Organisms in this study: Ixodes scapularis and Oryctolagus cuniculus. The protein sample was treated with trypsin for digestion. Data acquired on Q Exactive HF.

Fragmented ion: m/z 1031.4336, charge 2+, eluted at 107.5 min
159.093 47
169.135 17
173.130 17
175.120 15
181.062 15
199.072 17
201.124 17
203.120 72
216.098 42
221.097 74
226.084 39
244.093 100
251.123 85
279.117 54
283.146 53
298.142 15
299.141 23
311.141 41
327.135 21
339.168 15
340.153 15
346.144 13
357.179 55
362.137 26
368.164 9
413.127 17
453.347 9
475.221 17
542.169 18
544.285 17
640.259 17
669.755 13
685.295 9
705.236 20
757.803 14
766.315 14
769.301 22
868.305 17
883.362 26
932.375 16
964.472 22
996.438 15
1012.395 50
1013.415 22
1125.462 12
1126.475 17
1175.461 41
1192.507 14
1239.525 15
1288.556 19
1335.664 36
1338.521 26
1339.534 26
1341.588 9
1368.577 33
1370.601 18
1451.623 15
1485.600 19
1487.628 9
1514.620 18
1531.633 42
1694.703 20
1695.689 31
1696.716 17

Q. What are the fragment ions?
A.
ion	m/z
Imm-W	159.093
a2	216.098
y2	221.097
b2-H2O	226.084
b2	244.093
b3-H2O	339.168
b3-NH3	340.153
b3	357.179
y3	368.164
int(HC[+57.0215]D)	413.127
int(HC[+57.0215]DE)	542.169
b12-NH3++	757.803
b12++	766.315
b8	964.472
b10	1239.525
b11	1368.577
b12-NH3	1514.620
b12	1531.633
b13	1694.703

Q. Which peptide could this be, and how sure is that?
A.
1. NEIGWNIHC[+57.0215]DEYYFMA [firm]

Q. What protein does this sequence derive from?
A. Putative vitellogenin-1 (A0A4D5RFE2, Ixodes scapularis), residues 825 to 840.